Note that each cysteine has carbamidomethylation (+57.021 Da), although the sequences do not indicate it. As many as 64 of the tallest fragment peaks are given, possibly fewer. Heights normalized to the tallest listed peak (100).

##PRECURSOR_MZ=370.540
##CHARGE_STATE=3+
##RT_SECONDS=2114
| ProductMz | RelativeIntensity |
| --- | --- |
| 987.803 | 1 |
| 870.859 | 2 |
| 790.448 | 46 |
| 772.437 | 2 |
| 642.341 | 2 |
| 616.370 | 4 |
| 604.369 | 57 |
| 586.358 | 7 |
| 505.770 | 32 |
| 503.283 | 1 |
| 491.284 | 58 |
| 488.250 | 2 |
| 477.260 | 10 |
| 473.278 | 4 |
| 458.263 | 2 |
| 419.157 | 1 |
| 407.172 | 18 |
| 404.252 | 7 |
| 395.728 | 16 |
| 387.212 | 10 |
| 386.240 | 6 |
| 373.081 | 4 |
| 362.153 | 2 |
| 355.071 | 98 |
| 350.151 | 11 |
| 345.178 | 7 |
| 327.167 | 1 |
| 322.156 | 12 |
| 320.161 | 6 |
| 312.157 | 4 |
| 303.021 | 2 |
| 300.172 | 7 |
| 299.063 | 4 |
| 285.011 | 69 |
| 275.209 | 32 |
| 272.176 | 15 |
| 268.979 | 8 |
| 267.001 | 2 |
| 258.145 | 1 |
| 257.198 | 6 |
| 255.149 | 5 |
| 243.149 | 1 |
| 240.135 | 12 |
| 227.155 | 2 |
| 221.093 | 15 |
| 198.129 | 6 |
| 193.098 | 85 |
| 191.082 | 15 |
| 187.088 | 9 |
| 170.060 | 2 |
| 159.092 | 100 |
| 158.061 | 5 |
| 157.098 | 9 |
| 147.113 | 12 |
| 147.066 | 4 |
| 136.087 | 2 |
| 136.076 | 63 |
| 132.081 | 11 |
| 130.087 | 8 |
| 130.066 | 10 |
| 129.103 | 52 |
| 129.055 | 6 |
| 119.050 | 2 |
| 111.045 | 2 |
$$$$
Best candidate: VGYWLSEKK (99%)
Modifications: none
Explained intensity: 72%
Backbone bonds with an ion: 8 of 8
Protein match: Inositol-tetrakisphosphate 1-kinase (ITPK1, Q13572)
Protein positions: 10-18
Precursor neutral mass: 1108.598 Da
Order not shown by the fragments: none
Fragment matches: 129.10 is a2+, 130.09 is y1-NH3+, 136.08 is imm Y, 147.11 is y1+, 157.10 is b2+, 159.09 is imm W, 193.10 is GY-CO internal, 221.09 is GY internal, 240.14 is EK-H2O internal, 257.20 is y2-H2O+, 258.15 is EK internal, 272.18 is WL-CO internal, 275.21 is y2+, 300.17 is WL internal, 320.16 is b3+, 322.16 is YW-CO internal, 327.17 is SEK-H2O internal, 345.18 is SEK internal, 350.15 is YW internal, 386.24 is y3-H2O+, 387.21 is y6-NH3++, 395.73 is y6++, 404.25 is y3+, 407.17 is GYW internal, 458.26 is LSEK internal, 473.28 is y4-H2O+, 477.26 is y7++, 491.28 is y4+, 505.77 is y8++, 586.36 is y5-H2O+, 604.37 is y5+, 772.44 is y6-H2O+, 790.45 is y6+

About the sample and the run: In terms of species, the sample is from Homo sapiens. The sample was digested using trypsin. How were the ions fragmented? By HCD.